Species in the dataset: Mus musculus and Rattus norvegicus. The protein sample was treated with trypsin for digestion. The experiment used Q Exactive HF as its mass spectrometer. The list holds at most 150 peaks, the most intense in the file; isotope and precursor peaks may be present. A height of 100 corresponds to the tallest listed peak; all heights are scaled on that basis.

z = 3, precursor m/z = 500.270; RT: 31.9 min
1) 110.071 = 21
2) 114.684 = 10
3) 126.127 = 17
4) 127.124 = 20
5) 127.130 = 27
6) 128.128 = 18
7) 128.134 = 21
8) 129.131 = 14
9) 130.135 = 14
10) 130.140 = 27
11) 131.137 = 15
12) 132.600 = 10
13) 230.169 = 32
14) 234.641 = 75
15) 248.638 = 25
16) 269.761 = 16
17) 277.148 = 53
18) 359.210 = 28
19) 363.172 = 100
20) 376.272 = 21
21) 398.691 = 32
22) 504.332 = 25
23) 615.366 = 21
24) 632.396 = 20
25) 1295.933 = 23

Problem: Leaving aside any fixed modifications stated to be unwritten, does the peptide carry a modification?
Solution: Yes. Modification list: a TMT 6/10/11-plex tag on the N-terminus and a TMT 6/10/11-plex tag on K10.

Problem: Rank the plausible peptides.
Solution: {"(+229.16)-EHGGDAAQQK(+229.16)": "very high, 99%"}

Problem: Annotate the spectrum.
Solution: y(1) 376.27, y(2) 504.33, b(1) 359.21, b(2)(2+) 248.64, b(3)(2+) 277.15, b(5)(2+) 363.17, b(6)(2+) 398.69, y(3)-17 615.37, Imm-H 110.07, intact tag 230.17, reporter 126.13, reporter 127.12, reporter 127.13, reporter 128.13, reporter 128.13, reporter 129.13, reporter 130.14, reporter 130.14, reporter 131.14

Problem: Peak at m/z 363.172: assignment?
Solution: The m/z 363.172 peak is b(5)(2+), meaning the first 5 residues (EHGGD), charge 2+.

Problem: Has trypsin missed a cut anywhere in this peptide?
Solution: No.

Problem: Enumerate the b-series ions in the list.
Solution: b1, b2, b3, b5 and b6.